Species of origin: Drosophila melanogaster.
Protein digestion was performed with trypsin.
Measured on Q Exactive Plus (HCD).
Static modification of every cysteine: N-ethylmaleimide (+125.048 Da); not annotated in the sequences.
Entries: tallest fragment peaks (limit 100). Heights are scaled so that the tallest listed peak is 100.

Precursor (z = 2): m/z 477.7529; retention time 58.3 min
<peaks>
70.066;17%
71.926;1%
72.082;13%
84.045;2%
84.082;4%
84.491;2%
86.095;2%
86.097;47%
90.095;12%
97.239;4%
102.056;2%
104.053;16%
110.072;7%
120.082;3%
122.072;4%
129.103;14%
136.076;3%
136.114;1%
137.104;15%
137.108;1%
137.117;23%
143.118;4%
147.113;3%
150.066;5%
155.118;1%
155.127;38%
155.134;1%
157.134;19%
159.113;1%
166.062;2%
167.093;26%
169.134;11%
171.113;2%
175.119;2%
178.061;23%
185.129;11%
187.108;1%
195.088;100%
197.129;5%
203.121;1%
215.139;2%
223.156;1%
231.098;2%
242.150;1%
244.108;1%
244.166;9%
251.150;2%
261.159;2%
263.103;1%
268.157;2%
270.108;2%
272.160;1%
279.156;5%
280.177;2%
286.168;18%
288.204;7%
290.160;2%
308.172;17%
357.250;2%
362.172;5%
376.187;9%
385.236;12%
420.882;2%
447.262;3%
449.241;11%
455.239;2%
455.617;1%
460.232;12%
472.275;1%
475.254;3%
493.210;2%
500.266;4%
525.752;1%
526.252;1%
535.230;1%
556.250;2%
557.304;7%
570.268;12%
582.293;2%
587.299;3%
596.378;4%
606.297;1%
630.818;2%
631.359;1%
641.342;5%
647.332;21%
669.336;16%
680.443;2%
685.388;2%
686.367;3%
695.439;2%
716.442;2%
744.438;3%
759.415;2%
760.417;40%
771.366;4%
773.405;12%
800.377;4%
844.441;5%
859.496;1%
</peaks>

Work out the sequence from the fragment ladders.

With a charge of 2+, the precursor at m/z 477.7529 amounts to 953.491 Da as a neutral molecule.

y series from the C-terminal end, starting value H2O + H+ (19.018):
y1 155.127: +136.109 = K(+8.01)
y2 286.168: +131.041 = M
y3 385.236: +99.068 = V
y4 500.266: +115.030 = D
y5 647.332: +147.066 = F
y6 760.417: +113.085 = L/I
Intact peptide (MH+) less the final y ion: 194.08 = a gap (could be G + H, in either order)

b ions in order from the N-terminus, measured from a proton (1.007):
b2 195.088: +194.081 = a gap (could be G + H, in either order)
b3 308.172: +113.084 = L/I
b4 455.239: +147.067 = F
b5 570.268: +115.029 = D
b6 669.336: +99.068 = V
b7 800.377: +131.041 = M
What remains between the final b ion and the whole peptide (MH+, less water)? 136.11 = K(+8.01)

What the steps support is <gap 194.081>LFDVMK(+8); they leave the rest open. L = Leu or Ile.

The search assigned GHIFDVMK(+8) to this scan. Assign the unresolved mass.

- GH: calculated 194.080, observed 194.081
Its calculated mass is 953.488 Da, and the precursor gives 953.491.

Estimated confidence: firm
Assigned peaks:
72.08 → immonium V
86.10 → immonium L/I
104.05 → immonium M
110.07 → immonium H
120.08 → immonium F
137.12 → y1-H2O
155.13 → y1
167.09 → a2
195.09 → b2
223.16 → int HI-CO
251.15 → int HI
261.16 → int IF
263.10 → int FD
268.16 → y2-H2O
280.18 → a3
286.17 → y2
290.16 → b3-H2O
308.17 → b3
362.17 → int FDV
376.19 → int IFD
385.24 → y3
449.24 → y7++
455.24 → b4
475.25 → int IFDV
493.21 → int FDVM
500.27 → y4
570.27 → b5
641.34 → a6
647.33 → y5
669.34 → b6
760.42 → y6
800.38 → b7